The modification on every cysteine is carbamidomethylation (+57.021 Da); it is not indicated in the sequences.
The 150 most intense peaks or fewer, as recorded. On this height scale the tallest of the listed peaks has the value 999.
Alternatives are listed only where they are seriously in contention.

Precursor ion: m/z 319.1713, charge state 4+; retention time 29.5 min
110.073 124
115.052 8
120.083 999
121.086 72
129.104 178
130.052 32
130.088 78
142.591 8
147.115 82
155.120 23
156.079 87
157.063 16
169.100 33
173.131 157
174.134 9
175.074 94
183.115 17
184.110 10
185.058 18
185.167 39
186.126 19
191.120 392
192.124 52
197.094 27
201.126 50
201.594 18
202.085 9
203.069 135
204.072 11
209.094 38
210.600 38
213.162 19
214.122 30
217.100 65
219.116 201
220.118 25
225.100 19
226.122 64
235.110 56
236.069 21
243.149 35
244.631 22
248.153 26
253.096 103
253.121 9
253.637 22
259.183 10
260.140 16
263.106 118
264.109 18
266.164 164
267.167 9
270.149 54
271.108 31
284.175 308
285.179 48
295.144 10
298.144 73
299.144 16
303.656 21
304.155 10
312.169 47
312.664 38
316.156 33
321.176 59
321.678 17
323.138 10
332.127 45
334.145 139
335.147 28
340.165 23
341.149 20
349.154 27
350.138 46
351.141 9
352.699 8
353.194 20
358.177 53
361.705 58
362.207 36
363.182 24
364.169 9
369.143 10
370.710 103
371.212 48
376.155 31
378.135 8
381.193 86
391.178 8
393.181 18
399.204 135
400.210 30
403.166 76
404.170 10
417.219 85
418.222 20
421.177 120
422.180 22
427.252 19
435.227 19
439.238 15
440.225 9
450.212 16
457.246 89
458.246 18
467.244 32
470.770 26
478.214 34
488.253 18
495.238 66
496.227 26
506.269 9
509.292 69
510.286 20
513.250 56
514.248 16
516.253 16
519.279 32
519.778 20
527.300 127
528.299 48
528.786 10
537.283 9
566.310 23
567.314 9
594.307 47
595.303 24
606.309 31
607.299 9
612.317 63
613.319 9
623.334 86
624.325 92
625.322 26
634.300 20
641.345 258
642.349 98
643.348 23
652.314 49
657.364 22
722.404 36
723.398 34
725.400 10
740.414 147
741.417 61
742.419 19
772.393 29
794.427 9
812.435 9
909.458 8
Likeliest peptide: AFDSIVNKDHK, very high, 99%
PTMs: none
Chemical formula: C56H88N16O18
Calculated mass: 1272.6463 Da
Error: +7.7 ppm
Explained intensity: 77%
Cleavages seen: 9 of 10
From protein: Dedicator of cytokinesis protein 8 (DOCK8, Q8NF50)
Taxon: Homo sapiens
Stretches of unproven order: A1-F2
Peaks accounted for:
147.115	y1 +K
284.175	y2 +H
142.591	y2++
399.204	y3 +D
527.300	y4 +K
641.345	y5 +N
321.176	y5++
740.414	y6 +V
370.710	y6++
427.252	y7++ +I
470.770	y8++ +S
219.116	b2 +AF
334.145	b3 +D
421.177	b4 +S
129.104	y1-H2O
130.088	y1-NH3
266.164	y2-H2O
381.193	y3-H2O
509.292	y4-H2O
623.334	y5-H2O
312.169	y5-H2O++
312.664	y5-NH3++
722.404	y6-H2O
361.705	y6-H2O++
519.279	y9-H2O++
403.166	b4-H2O
516.253	b5-H2O
191.120	a2
393.181	a4
173.131	internal SI-CO
175.074	internal DS-CO
183.115	internal SI-H2O
185.058	internal DS-H2O
185.167	internal IV-CO
186.126	internal VN-CO
201.126	internal SI
203.069	internal DS
213.162	internal IV
214.122	internal VN
225.100	internal DH-CO
235.110	internal FD-CO
243.149	internal NK
253.096	internal DH
263.106	internal FD
298.144	internal DSI-H2O
316.156	internal DSI
332.127	internal FDS-H2O
350.138	internal FDS
358.177	internal NKD
457.246	internal VNKD
495.238	internal NKDH
110.073	immonium H
120.083	immonium F
121.086	immonium F iso1
174.134	internal SI-CO iso1
192.124	a2 iso1
204.072	internal DS iso1
220.118	b2 iso1
264.109	internal FD iso1
267.167	y2-H2O iso1
285.179	y2 iso1
299.144	internal DSI-H2O iso1
321.678	y5++ iso1
335.147	b3 iso1
351.141	internal FDS iso1
362.207	y6-H2O++ iso1
371.212	y6++ iso1
400.210	y3 iso1
404.170	b4-H2O iso1
422.180	b4 iso1
458.246	internal VNKD iso1
519.778	y9-H2O++ iso1
528.299	y4 iso1
642.349	y5 iso1
643.348	y5 iso2
741.417	y6 iso1
742.419	y6 iso2

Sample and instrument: The sample under study is from Homo sapiens. Proteins were subjected to digestion with trypsin. The peptide ions were fragmented by HCD.